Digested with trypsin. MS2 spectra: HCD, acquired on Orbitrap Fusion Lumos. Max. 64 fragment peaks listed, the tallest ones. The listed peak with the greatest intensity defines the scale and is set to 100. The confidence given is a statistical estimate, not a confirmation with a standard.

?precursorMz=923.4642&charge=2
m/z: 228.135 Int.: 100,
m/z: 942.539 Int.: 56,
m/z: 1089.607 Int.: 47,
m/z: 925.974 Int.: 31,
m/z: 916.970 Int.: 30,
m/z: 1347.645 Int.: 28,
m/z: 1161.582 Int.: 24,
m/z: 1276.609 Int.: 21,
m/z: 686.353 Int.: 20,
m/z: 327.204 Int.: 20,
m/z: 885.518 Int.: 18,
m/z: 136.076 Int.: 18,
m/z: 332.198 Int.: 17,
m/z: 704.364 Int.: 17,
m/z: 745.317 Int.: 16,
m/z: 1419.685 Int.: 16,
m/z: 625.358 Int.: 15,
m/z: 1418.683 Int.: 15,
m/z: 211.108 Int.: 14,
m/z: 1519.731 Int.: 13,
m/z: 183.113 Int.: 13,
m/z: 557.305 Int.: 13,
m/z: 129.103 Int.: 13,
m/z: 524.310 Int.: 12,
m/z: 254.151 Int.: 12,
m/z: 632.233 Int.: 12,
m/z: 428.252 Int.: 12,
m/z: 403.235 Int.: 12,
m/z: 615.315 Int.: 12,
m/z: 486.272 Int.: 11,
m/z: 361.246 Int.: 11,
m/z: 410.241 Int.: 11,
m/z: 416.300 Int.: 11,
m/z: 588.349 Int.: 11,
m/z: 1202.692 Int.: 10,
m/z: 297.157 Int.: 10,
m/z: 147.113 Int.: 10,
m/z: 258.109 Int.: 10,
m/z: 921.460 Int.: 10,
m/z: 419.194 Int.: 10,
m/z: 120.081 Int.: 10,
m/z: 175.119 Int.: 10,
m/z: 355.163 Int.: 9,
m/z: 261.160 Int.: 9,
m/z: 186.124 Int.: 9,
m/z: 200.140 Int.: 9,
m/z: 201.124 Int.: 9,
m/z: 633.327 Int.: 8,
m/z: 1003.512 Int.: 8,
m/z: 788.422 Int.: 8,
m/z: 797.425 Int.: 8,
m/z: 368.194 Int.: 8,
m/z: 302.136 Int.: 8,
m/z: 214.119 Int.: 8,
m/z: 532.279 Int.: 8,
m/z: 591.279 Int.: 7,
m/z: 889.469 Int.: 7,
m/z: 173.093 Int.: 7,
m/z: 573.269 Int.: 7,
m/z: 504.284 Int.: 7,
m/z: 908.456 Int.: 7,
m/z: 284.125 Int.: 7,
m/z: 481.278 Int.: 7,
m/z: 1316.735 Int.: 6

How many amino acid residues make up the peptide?
17 amino acid residues.

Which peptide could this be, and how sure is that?
LNVTAADGTNTYTYTIK, probability 99%

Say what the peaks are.
b2 228.135, y12 1347.645, y10 1161.582, y11 1276.609, b3 327.204, imm(Y) 136.076, y13 iso1 1419.685, y5 625.358, y13 1418.683, b2-NH3 211.108, y14 1519.731, y1-H2O 129.103, y4 524.310, b4 428.252, y3 361.246, b4-H2O 410.241, y1 147.113, int. AAD 258.109, a2 200.140, y8 1003.512, y6 788.422, y7 889.469, b5-H2O 481.278

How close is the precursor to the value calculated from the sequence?
The theoretical value, m/z 923.4651, yields a relative error of -1.0 ppm.

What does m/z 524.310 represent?
The peak at m/z 524.310 belongs to y4, i.e. the last 4 residues (YTIK), charge 1+.

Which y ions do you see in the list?
y1, y3, y4, y5, y6, y7, y8, y10, y11, y12, y13 and y14.